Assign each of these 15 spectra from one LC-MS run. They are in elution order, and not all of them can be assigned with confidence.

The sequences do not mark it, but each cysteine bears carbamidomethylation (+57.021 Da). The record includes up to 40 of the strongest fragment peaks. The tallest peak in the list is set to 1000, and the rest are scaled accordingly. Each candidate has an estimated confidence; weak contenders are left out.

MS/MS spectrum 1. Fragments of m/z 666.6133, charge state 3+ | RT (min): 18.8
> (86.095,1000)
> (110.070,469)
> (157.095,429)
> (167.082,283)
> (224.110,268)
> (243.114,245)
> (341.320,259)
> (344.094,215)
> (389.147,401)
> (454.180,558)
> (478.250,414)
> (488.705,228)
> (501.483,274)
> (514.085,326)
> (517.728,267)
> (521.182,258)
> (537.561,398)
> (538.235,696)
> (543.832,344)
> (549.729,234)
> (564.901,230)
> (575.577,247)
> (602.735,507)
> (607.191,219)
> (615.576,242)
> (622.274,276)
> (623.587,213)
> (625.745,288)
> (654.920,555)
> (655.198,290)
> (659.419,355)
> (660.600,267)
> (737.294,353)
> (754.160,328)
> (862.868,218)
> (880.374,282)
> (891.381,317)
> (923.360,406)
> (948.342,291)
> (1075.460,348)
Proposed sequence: ICNHCTHPSCVEACPR (0.90)
Modified residues: only the fixed ones
Explained intensity: 35%
Cleavages seen: 5 of 15
Protein's organism: Haloferax mediterranei
Fragment ions: 891.381 [y7]; 1075.460 [y9]; 538.235 [y9^2]; 737.294 [y12^2]; 537.561 [y13^3]; 862.868 [y14^2]; 923.360 [b7]; 660.600 [precursor-H2O^3]; 389.147 [internal CVE]; 86.095 [imm L/I]; 110.070 [imm H]

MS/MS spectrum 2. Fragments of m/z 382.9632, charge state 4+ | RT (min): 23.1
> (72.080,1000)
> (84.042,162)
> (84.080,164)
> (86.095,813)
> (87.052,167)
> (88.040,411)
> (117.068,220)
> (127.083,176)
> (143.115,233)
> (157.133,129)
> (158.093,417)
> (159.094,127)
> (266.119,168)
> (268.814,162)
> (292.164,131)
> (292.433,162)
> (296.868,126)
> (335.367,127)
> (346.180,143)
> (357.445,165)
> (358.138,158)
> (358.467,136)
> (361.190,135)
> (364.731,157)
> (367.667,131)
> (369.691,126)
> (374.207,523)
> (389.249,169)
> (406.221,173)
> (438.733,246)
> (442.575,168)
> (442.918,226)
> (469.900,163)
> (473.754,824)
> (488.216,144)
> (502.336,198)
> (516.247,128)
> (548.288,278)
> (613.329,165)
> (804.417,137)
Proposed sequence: NAQVGIAAGHGAHVAR (0.60); none of these (0.40)
Fragment ions: 374.207 [y7^2]; 804.417 [y8]; 268.814 [y8^3]; 473.754 [y10^2]; 158.093 [a2]; 72.080 [imm V]; 86.095 [imm L/I]

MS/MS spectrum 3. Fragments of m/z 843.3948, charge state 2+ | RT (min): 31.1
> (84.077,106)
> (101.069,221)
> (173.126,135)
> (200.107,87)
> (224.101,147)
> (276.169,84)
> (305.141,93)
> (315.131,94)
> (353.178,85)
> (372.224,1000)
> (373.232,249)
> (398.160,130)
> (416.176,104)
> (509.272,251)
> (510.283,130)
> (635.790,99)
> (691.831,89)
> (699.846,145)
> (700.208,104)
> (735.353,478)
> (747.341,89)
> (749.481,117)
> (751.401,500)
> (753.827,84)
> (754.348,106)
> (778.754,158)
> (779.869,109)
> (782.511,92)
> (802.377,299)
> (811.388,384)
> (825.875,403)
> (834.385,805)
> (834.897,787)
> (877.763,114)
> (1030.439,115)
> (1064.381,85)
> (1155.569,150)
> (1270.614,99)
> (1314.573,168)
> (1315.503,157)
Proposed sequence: ESAQDGM(+15.99)SIELHPGAK (0.90)
Modified residues: oxidation on M7
Explained intensity: 47%
Cleavages seen: 6 of 15
Protein's organism: Haloferax mediterranei
Fragment ions: 372.224 [y4]; 751.401 [y7]; 1155.569 [y11]; 1270.614 [y12]; 699.846 [y13^2]; 735.353 [y14^2]; 416.176 [b4]; 1314.573 [b12]; 398.160 [b4-H2O]; 811.388 [precursor-CH4SO^2]; 834.385 [precursor-H2O^2]; 315.131 [internal AQD]

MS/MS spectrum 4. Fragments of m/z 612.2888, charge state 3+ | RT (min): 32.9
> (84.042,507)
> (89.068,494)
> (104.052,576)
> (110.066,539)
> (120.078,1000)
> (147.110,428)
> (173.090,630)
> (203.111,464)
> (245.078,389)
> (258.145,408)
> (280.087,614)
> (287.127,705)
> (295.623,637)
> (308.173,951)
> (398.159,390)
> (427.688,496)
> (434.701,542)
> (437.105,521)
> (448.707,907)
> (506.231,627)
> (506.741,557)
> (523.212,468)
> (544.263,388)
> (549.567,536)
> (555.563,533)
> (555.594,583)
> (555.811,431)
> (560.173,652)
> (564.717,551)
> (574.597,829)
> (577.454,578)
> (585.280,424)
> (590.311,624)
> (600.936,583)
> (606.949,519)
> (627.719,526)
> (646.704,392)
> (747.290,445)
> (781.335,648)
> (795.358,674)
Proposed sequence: LGHDEDKTAFMEDAQK (0.85); none of these (0.15)
Modified residues: none
Explained intensity: 27%
Cleavages seen: 5 of 15
Protein's organism: Haloferax mediterranei
Fragment ions: 147.110 [y1]; 434.701 [y7^2]; 308.173 [b3]; 795.358 [b7]; 448.707 [b8^2]; 258.145 [y2-NH3]; 287.127 [y5-NH3^2]; 104.052 [imm M]; 120.078 [imm F]

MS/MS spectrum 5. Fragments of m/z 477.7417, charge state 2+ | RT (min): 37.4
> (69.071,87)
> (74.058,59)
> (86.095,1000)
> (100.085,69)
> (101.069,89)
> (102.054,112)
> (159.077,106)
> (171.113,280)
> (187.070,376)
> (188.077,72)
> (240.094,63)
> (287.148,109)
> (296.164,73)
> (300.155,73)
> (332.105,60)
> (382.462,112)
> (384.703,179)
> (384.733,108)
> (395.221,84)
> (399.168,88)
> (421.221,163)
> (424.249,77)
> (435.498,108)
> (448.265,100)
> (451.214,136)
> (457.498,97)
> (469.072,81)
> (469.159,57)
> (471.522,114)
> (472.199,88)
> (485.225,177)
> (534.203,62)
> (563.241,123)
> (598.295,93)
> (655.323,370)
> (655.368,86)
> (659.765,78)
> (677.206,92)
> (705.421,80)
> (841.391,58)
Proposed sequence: GELGIYM(+15.99)R (0.95)
Modified residues: oxidation on M7
Explained intensity: 54%
Cleavages seen: 4 of 7
Protein's organism: Haloferax mediterranei
Fragment ions: 485.225 [y3]; 598.295 [y4]; 655.323 [y5]; 384.703 [y6^2]; 187.070 [b2]; 300.155 [b3]; 421.221 [y3-CH4SO]; 159.077 [a2]; 171.113 [internal LG]; 86.095 [imm L/I]; 102.054 [imm E]

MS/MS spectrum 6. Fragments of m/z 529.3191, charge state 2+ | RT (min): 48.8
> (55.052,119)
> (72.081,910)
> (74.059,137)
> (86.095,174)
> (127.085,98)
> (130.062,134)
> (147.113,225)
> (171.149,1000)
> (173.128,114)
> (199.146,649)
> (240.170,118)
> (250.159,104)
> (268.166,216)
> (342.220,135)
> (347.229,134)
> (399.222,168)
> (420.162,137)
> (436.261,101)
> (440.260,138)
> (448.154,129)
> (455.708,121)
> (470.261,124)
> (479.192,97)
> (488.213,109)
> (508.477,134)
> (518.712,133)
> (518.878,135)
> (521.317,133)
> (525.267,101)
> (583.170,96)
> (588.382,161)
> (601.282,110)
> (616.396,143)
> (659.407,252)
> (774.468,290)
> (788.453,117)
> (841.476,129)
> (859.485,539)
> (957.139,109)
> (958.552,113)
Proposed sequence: VVAEAAGLSLK (0.99)
Modified residues: none
Explained intensity: 58%
Cleavages seen: 7 of 10
Protein's organism: Haloferax mediterranei
Fragment ions: 147.113 [y1]; 347.229 [y3]; 588.382 [y6]; 659.407 [y7]; 788.453 [y8]; 859.485 [y9]; 958.552 [y10]; 199.146 [b2]; 399.222 [b4]; 470.261 [b5]; 841.476 [y9-H2O]; 171.149 [a2]; 72.081 [imm V]; 86.095 [imm L/I]

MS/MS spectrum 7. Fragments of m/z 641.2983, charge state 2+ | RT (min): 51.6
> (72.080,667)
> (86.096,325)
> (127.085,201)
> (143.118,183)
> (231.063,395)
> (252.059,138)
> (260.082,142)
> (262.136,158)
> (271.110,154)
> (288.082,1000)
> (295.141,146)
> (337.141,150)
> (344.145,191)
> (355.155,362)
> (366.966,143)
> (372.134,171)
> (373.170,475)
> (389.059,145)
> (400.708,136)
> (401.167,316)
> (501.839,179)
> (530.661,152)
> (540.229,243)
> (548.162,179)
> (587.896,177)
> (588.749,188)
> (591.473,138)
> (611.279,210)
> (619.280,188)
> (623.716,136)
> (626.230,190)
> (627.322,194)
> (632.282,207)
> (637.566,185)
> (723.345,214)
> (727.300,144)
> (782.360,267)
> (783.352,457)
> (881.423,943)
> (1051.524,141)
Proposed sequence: DDGIVEIDYDK (0.99)
Modified residues: none
Explained intensity: 52%
Cleavages seen: 6 of 10
Protein's organism: Haloferax mediterranei
Fragment ions: 262.136 [y2]; 540.229 [y4]; 782.360 [y6]; 881.423 [y7]; 1051.524 [y9]; 231.063 [b2]; 288.082 [b3]; 401.167 [b4]; 611.279 [b6-H2O]; 373.170 [a4]; 632.282 [precursor-H2O^2]; 72.080 [imm V]; 86.096 [imm L/I]

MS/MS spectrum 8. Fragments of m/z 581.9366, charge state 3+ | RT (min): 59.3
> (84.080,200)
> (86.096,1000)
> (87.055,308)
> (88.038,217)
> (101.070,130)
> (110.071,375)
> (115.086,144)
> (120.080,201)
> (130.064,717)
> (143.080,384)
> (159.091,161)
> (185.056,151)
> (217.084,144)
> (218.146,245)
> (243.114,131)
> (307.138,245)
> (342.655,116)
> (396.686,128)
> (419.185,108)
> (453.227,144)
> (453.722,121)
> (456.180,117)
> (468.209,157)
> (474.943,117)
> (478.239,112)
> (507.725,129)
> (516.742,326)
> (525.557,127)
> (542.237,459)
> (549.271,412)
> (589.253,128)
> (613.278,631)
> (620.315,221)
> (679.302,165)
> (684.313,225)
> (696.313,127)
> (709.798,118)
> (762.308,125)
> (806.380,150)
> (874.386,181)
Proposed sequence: AAFFHQGDWAAGM(+15.99)YR (0.90)
Modified residues: oxidation on M13
Explained intensity: 42%
Cleavages seen: 6 of 14
Protein's organism: Haloferax mediterranei
Fragment ions: 243.114 [y3^2]; 542.237 [y4]; 613.278 [y5]; 307.138 [y5^2]; 684.313 [y6]; 342.655 [y6^2]; 143.080 [b2]; 874.386 [b8]; 478.239 [y4-CH4SO]; 620.315 [y6-CH4SO]; 115.086 [a2]; 88.038 [imm D]; 101.070 [imm Q]; 110.071 [imm H]; 120.080 [imm F]; 159.091 [imm W]

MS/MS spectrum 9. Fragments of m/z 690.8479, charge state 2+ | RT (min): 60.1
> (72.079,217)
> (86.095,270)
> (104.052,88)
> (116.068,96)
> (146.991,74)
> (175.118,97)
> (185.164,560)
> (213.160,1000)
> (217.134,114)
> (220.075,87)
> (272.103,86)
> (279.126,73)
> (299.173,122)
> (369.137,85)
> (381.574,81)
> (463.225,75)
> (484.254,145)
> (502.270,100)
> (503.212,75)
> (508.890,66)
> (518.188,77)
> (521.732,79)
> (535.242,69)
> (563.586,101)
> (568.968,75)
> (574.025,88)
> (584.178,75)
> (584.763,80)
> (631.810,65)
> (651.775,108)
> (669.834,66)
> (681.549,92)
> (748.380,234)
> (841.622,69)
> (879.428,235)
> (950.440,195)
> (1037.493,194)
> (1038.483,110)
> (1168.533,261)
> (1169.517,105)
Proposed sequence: VIMSAMTITEER (0.90)
Modified residues: none
Explained intensity: 59%
Cleavages seen: 5 of 11
Fragment ions: 175.118 [y1]; 748.380 [y6]; 879.428 [y7]; 1037.493 [y9]; 1168.533 [y10]; 584.763 [y10^2]; 213.160 [b2]; 502.270 [b5]; 484.254 [b5-H2O]; 185.164 [a2]; 72.079 [imm V]; 86.095 [imm L/I]; 104.052 [imm M]

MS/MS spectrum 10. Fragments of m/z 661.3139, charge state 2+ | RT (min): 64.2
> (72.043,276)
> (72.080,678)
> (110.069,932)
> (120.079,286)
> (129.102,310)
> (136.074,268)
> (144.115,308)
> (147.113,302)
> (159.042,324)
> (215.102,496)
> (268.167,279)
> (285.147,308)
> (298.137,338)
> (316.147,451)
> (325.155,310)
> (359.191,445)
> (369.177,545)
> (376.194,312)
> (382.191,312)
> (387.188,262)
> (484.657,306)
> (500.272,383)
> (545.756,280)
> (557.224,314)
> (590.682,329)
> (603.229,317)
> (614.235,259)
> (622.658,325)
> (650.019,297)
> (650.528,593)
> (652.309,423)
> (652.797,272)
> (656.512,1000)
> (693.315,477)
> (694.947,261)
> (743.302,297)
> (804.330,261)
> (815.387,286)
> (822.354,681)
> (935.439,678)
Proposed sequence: VDTALEWMSNR (0.99)
Modified residues: none
Explained intensity: 44%
Cleavages seen: 7 of 10
Protein's organism: Haloferax mediterranei
Fragment ions: 376.194 [y3]; 693.315 [y5]; 822.354 [y6]; 935.439 [y7]; 215.102 [b2]; 316.147 [b3]; 387.188 [b4]; 500.272 [b5]; 815.387 [b7]; 545.756 [y9-NH3^2]; 298.137 [b3-H2O]; 369.177 [b4-H2O]; 359.191 [a4]; 652.309 [precursor-H2O^2]; 652.797 [precursor-NH3^2]; 72.080 [imm V]

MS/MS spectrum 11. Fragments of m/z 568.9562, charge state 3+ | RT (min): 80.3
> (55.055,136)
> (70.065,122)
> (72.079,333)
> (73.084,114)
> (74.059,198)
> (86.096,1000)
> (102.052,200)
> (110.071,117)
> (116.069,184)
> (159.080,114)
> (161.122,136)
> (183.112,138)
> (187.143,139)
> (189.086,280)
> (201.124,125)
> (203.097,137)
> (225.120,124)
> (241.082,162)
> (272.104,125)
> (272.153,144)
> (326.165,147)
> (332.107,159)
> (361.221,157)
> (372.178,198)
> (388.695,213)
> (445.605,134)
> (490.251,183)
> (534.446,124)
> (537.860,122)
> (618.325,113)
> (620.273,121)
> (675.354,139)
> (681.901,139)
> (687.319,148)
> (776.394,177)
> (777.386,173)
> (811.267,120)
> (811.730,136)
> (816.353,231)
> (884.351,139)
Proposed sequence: SEDILEEITGQESVR (0.90)
Modified residues: none
Explained intensity: 47%
Cleavages seen: 7 of 14
Protein's organism: Haloferax mediterranei
Fragment ions: 361.221 [y3]; 618.325 [y5]; 675.354 [y6]; 776.394 [y7]; 388.695 [y7^2]; 332.107 [b3]; 687.319 [b6]; 816.353 [b7]; 189.086 [a2]; 372.178 [internal LEE]; 72.079 [imm V]; 74.059 [imm T]; 86.096 [imm L/I]

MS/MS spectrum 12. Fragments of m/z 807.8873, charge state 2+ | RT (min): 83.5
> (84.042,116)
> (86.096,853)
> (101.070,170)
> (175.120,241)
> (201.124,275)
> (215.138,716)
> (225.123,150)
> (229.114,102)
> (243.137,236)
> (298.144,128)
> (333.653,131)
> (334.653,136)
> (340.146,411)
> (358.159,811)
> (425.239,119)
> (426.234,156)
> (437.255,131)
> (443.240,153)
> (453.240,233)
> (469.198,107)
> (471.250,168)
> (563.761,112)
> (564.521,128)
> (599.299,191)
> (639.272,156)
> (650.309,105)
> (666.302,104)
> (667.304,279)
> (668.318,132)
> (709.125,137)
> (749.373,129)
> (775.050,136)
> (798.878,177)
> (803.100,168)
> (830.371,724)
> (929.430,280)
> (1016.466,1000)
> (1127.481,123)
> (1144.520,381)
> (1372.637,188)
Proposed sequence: EIDLQSVYDDYVR (0.99)
Modified residues: none
Explained intensity: 76%
Cleavages seen: 9 of 12
Protein's organism: Haloferax mediterranei
Fragment ions: 175.120 [y1]; 437.255 [y3]; 667.304 [y5]; 830.371 [y6]; 929.430 [y7]; 1016.466 [y8]; 1144.520 [y9]; 1372.637 [y11]; 243.137 [b2]; 358.159 [b3]; 471.250 [b4]; 599.299 [b5]; 1127.481 [y9-NH3]; 563.761 [y9-H2O^2]; 225.123 [b2-H2O]; 340.146 [b3-H2O]; 453.240 [b4-H2O]; 668.318 [b6-H2O]; 215.138 [a2]; 798.878 [precursor-H2O^2]; 86.096 [imm L/I]; 101.070 [imm Q]

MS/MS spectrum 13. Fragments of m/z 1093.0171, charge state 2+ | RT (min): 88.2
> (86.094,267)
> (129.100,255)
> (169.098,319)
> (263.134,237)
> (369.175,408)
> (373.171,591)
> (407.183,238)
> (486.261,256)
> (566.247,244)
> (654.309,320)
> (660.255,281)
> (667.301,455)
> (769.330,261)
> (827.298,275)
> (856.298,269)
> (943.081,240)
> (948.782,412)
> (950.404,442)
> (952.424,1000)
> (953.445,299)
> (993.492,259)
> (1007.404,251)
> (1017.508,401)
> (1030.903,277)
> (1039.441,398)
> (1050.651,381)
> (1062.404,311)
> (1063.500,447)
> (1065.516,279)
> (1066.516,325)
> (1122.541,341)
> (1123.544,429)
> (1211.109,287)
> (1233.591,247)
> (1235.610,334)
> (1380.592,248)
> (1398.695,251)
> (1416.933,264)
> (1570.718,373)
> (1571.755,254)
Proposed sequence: SGVEIEGDYLGLGVETDEFR (0.99)
Modified residues: none
Explained intensity: 51%
Cleavages seen: 10 of 19
Fragment ions: 566.247 [y4]; 667.301 [y5]; 952.424 [y8]; 1065.516 [y9]; 1122.541 [y10]; 1235.610 [y11]; 1398.695 [y12]; 1570.718 [y14]; 373.171 [b4]; 486.261 [b5]; 950.404 [b9]; 1063.500 [b10]; 1233.591 [b12]; 654.309 [b7-H2O]; 769.330 [b8-H2O]; 86.094 [imm L/I]; 1066.516 [y9+i]; 1123.544 [y10+i]

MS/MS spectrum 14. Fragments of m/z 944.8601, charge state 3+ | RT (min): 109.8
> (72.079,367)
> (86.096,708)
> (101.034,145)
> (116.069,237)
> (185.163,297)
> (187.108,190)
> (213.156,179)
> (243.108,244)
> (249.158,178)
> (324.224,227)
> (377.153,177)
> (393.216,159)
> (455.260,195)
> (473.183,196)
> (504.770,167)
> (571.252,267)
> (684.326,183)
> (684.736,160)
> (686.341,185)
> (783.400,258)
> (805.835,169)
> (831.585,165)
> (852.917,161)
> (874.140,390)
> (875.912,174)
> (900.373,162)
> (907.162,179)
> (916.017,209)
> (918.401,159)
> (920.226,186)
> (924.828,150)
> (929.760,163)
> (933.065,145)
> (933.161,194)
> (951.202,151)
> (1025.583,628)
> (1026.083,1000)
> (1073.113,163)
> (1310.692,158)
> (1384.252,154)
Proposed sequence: LVNQNDVPLLIGSVGSGVSIAIHDSVTK (0.60); none of these (0.40)
Fragment ions: 686.341 [y6]; 1025.583 [y21^2]; 1310.692 [y26^2]; 213.156 [b2]; 455.260 [b4]; 684.326 [b6]; 783.400 [b7]; 116.069 [y2-NH3^2]; 185.163 [a2]; 324.224 [internal PLL]; 72.079 [imm V]; 86.096 [imm L/I]; 1026.083 [y21^2+i]

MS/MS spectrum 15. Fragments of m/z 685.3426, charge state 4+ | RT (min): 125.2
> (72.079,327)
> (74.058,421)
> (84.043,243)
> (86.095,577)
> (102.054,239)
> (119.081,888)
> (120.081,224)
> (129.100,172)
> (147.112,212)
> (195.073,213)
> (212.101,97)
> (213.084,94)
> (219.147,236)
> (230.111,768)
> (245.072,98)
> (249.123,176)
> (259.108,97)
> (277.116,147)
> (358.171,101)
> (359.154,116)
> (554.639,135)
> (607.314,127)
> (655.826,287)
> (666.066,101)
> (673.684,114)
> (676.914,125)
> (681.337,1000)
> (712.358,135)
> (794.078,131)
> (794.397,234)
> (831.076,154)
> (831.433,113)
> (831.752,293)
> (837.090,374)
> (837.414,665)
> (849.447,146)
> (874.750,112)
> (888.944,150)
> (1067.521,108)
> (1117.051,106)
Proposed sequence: TQEFVDELDDKLDEIVNKLESMK (0.90)
Modified residues: none
Explained intensity: 44%
Cleavages seen: 10 of 22
Protein's organism: Haloferax mediterranei
Fragment ions: 147.112 [y1]; 607.314 [y5]; 849.447 [y7]; 831.433 [y14^2]; 554.639 [y14^3]; 888.944 [y15^2]; 673.684 [y17^3]; 1067.521 [y18^2]; 1117.051 [y19^2]; 794.078 [y20^3]; 837.090 [y21^3]; 230.111 [b2]; 359.154 [b3]; 212.101 [b2-H2O]; 213.084 [b2-NH3]; 72.079 [imm V]; 84.043 [imm E-H2O]; 86.095 [imm L/I]; 102.054 [imm E]; 120.081 [imm F]

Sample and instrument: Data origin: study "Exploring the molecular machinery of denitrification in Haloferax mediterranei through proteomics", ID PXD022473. Species: Haloferax mediterranei ATCC 33500. Experimental condition: strain: R-4 (ATCC 33500); material: membrane fraction (detergent micelles); genotype: wild type; treatment: anaerobic with 50 mM nitrate (denitrifying); time: 6 days anaerobic incubation; medium: 20% salt water with 0.5% yeast extract; extract: Triton X-100 solubilised membrane proteins; method: reversed-phase peptide LC, positive ESI QTOF, Auto MS/MS. Proteolysis was carried out with trypsin. Precursor fragmentation: CID.